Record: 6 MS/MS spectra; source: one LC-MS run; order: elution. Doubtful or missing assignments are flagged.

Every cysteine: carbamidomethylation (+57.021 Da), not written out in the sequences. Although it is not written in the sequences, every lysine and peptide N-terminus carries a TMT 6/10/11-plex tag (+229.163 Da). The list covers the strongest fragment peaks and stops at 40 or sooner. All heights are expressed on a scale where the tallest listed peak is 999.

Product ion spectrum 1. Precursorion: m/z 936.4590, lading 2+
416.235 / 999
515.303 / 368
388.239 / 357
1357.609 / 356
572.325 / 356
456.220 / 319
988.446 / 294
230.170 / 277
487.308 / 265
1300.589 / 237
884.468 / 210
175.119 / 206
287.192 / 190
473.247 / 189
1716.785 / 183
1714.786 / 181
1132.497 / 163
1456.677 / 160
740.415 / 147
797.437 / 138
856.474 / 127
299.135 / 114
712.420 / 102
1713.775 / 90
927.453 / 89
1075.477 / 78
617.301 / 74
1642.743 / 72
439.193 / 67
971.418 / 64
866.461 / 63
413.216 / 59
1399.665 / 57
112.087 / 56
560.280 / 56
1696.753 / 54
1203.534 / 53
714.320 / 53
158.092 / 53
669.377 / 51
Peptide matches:
#1 GEVGPAGSP(+15.99)GSNGSP(+15.99)GQR, 70%
Precursor neutral mass: 1870.903 Da
Annotation: 112.087 imm R-NH3; 158.092 y1-NH3; 175.119 y1; 230.170 cleaved tag; 287.192 b1; 299.135 P(+15.99)GQ internal; 388.239 a2; 416.235 b2; 456.220 y4-NH3; 473.247 y4; 487.308 a3; 515.303 b3; 560.280 y5; 572.325 b4; 617.301 y6; 669.377 b5; 712.420 a6; 714.320 y7-NH3; 740.415 b6; 797.437 b7; 856.474 a8; 866.461 b8-H2O; 884.468 b8; 927.453 parent-H2O(2+); 971.418 y10-NH3; 988.446 y10; 1075.477 y11; 1132.497 y12; 1203.534 y13; 1300.589 y14; 1357.609 y15; 1399.665 b14; 1456.677 y16

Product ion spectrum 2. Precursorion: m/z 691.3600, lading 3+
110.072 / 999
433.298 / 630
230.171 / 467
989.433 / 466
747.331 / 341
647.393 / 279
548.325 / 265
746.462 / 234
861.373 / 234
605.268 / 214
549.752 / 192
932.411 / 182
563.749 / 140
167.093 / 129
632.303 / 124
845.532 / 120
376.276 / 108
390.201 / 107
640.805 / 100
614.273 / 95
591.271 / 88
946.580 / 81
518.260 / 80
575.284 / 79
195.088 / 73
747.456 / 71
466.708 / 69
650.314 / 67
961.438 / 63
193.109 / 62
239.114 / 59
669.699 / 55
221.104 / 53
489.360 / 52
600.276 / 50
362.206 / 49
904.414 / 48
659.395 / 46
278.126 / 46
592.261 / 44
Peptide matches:
#1 CQGGN(+0.98)NAGHTVVVDGK, 98%
Elemental formula: C80[13C]8H144N24[15N]2O29S; Share of listed intensity explained: 86%; Protein: Adenylosuccinate synthetase isozyme 1 (Adss1, P28650); Residues: 63-78; Precursor neutral mass: 2071.058 Da
Annotation: 110.072 imm H; 167.093 GH-CO internal; 195.088 GH internal; 221.104 HT-H2O internal; 230.171 cleaved tag; 239.114 HT internal; 362.206 a1; 376.276 y1; 390.201 b1; 433.298 y2; 518.260 b2; 548.325 y3; 563.749 b9(2+); 575.284 b3; 605.268 b10-H2O(2+); 614.273 b10(2+); 632.303 b4; 647.393 y4; 746.462 y5; 747.331 b5; 845.532 y6; 861.373 b6; 904.414 a7; 932.411 b7; 946.580 y7; 961.438 a8; 989.433 b8

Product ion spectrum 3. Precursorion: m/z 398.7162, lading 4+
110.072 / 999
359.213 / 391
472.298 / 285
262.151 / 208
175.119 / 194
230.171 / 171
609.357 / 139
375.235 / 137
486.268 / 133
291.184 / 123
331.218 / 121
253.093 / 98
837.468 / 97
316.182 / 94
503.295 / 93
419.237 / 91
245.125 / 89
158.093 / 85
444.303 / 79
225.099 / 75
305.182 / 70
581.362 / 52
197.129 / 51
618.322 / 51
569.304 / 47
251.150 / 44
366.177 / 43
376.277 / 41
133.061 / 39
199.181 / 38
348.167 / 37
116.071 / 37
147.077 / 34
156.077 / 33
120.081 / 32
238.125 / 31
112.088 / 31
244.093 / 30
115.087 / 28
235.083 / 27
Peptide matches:
#1 ELHLDHN(+0.98)QISR, 98%
Elemental formula: C65[13C]4H111N20[15N]O22; Share of listed intensity explained: 85%; Protein: Fibromodulin (Fmod, P50608); Residues: 180-190; Precursor neutral mass: 1590.836 Da
Annotation: 110.072 imm H; 112.088 imm R-NH3; 158.093 y1-NH3; 175.119 y1; 225.099 DH-CO internal; 230.171 cleaved tag; 244.093 N(+0.98)Q internal; 245.125 y2-NH3; 251.150 LH internal; 253.093 DH internal; 262.151 y2; 305.182 b3(2+); 331.218 a1; 359.213 b1; 366.177 HLD internal; 375.235 y3; 419.237 b5(2+); 444.303 a2; 472.298 b2; 486.268 y4-NH3; 503.295 y4; 581.362 a3; 609.357 b3; 618.322 y5; 837.468 b5

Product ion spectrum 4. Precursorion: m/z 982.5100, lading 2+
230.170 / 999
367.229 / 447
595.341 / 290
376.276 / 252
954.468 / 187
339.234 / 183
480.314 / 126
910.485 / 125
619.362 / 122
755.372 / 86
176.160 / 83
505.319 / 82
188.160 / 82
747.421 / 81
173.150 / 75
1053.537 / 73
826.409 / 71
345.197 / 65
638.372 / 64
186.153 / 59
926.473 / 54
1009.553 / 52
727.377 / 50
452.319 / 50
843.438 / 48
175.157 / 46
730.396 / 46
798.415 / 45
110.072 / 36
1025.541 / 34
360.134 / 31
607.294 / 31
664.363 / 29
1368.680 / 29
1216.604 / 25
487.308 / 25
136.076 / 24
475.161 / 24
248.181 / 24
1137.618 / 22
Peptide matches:
#1 HIDCAQVYQNEK at M+1, 99%
Elemental formula: C79[13C]8H137N21[15N]2O26S; Share of listed intensity explained: 86%; Protein: Aldo-keto reductase family 1 member B1 (Akr1b1, P45376); Residues: 42-53; Precursor neutral mass: 1963.005 Da (M+1 peak)
Annotation: 110.072 imm H; 136.076 imm Y; 230.170 cleaved tag; 339.234 a1; 360.134 CAQ internal; 367.229 b1; 376.276 y1; 452.319 a2; 475.161 DCAQ internal; 480.314 b2; 487.308 y2-H2O; 505.319 y2; 595.341 b3; 619.362 y3; 727.377 a4; 730.396 y4-NH3; 747.421 y4; 755.372 b4; 798.415 a5; 826.409 b5; 910.485 y5; 926.473 a6; 954.468 b6; 1009.553 y6; 1025.541 a7; 1053.537 b7; 1137.618 y7; 1216.604 b8; 1368.680 y9

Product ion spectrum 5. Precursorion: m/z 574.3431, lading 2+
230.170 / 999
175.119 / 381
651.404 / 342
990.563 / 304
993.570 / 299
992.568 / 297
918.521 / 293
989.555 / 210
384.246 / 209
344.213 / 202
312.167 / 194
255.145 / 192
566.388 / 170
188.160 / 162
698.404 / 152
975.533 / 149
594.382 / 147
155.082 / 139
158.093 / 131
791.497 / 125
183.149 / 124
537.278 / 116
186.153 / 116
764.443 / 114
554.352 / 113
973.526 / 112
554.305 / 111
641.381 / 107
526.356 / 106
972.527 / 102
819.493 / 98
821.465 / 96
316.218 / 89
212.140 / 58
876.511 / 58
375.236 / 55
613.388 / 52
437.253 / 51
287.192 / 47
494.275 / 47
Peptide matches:
#1 PGPIGPAGPR, 99%
Elemental formula: C49[13C]4H87N14[15N]O13; Share of listed intensity explained: 51%; Protein: Collagen alpha-2(I) chain (Col1a2, Q01149); Residues: 483-492; Precursor neutral mass: 1146.672 Da
Annotation: 158.093 y1-NH3; 175.119 y1; 230.170 cleaved tag; 255.145 y2-NH3; 312.167 y3-NH3; 384.246 b2; 537.278 y6-NH3; 554.305 y6; 566.388 a4; 594.382 b4; 651.404 b5; 764.443 y8; 791.497 a7; 819.493 b7; 821.465 y9; 876.511 b8

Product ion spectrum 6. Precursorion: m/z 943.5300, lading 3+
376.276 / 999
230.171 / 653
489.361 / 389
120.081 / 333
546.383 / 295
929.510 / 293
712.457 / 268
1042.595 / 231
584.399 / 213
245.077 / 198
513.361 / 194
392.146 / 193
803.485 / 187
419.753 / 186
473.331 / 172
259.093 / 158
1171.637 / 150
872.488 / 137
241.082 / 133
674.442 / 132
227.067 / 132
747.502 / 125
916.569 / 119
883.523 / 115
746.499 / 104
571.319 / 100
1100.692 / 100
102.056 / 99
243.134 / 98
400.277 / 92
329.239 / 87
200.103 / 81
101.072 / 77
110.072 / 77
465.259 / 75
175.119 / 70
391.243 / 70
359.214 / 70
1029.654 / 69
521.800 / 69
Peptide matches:
#1 VALAQCGLEEEAQVALLEQGIK at M+1, 98%
Elemental formula: C118[13C]8H213N29[15N]2O39S; Share of listed intensity explained: 72%; Protein: Carnosine synthase 1 (Carns1, Q6ZPS2); Residues: 272-293; Precursor neutral mass: 2827.568 Da (M+1 peak)
Annotation: 101.072 imm Q; 102.056 imm E; 200.103 AQ internal; 230.171 cleaved tag; 241.082 EE-H2O internal; 243.134 LE internal; 259.093 EE internal; 329.239 b1; 376.276 y1; 400.277 b2; 489.361 y2; 513.361 b3; 546.383 y3; 584.399 b4; 674.442 y4; 712.457 b5; 803.485 y5; 872.488 b6; 916.569 y6; 929.510 b7; 1029.654 y7; 1042.595 b8; 1100.692 y8; 1171.637 b9

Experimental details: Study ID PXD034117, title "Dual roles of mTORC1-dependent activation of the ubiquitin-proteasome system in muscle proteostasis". The analysed material came from Mus musculus. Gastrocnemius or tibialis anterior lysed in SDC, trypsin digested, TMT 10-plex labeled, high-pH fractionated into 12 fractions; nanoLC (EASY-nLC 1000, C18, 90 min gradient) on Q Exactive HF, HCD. Experimental condition: material: skeletal muscle. The protease used was trypsin. MS/MS acquired on Q Exactive HF.